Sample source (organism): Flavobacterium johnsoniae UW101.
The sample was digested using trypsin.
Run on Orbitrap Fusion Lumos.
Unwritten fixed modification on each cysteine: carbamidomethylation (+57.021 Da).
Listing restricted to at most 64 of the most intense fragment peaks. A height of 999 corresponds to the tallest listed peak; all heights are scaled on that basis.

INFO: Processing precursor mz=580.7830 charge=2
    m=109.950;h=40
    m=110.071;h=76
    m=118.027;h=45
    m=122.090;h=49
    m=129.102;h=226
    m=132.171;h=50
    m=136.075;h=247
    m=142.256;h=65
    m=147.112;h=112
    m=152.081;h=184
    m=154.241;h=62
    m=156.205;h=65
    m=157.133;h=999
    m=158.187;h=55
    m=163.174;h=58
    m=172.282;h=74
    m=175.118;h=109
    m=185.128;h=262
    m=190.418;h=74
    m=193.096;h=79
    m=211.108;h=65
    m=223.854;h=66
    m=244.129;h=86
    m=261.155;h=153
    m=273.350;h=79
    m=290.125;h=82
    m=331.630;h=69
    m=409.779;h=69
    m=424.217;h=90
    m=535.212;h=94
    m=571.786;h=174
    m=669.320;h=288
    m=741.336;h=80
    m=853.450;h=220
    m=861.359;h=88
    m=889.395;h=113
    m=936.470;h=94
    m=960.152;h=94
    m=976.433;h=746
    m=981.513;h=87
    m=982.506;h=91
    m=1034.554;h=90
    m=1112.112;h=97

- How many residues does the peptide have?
  It contains 11 residues.

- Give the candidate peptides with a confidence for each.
  AISGYGSTYNK
ID confidence: 99%

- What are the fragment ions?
  y1-H2O (129.102), immonium Y (136.075), y1 (147.112), a2 (157.133), b2 (185.128), y2-NH3 (244.129), y2 (261.155), y3 (424.217), y6 (669.320), y8 (889.395), y9 (976.433)

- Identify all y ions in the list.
  y1, y2, y3, y6, y8 and y9.

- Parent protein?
  Uncharacterized protein (Fjoh_0179, A5FNJ5), residues 132 to 142.